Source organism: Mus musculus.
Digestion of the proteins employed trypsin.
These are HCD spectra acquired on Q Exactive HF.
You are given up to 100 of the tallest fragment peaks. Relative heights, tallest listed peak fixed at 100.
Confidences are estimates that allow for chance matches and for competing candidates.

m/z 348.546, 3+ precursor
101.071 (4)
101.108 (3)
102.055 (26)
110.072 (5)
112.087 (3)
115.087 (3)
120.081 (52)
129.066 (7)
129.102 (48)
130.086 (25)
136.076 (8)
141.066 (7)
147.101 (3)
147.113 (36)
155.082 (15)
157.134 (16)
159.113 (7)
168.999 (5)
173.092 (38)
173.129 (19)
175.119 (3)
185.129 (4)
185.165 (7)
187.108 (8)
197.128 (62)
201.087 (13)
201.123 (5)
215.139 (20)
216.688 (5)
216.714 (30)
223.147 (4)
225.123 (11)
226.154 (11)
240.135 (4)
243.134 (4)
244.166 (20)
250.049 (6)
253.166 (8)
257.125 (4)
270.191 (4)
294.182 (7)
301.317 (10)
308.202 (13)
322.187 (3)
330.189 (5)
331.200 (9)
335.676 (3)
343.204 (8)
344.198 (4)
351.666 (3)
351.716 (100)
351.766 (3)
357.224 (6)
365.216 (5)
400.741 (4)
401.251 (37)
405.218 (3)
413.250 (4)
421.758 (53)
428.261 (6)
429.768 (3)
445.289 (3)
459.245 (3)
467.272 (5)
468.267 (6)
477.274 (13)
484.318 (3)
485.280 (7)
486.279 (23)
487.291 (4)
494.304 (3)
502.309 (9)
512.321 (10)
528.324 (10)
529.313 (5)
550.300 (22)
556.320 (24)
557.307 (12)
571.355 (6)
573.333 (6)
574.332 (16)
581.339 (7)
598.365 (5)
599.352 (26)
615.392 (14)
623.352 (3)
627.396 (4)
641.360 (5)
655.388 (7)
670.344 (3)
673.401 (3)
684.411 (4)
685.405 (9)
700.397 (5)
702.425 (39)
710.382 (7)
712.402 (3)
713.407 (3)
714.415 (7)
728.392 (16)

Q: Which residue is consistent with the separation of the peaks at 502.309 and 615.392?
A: The residue mass of leucine or isoleucine (L/I) is 113.084, which matches the gap of 113.083.

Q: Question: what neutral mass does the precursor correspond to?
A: (m/z − 1.00728) × 3 = 1042.616 Da.

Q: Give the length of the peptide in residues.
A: Peptide length = 9 residues.

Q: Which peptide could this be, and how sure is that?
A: {"ELVSLRAQK": "98%"}

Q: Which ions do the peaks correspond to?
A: 101.071 is imm(Q) | 101.108 is imm(K) | 102.055 is a1 | 112.087 is imm(R-NH3) | 129.102 is y1-H2O | 130.086 is y1-NH3 | 147.113 is y1 | 215.139 is a2 | 225.123 is b2-H2O | 243.134 is b2 | 308.202 is y5^2 | 343.204 is y6-NH3^2 | 351.716 is y6^2 | 357.224 is int(SLR) | 401.251 is y7^2 | 428.261 is int(SLRA) | 485.280 is y4-NH3 | 502.309 is y4 | 598.365 is y5-NH3 | 615.392 is y5 | 684.411 is y6-H2O | 685.405 is y6-NH3 | 702.425 is y6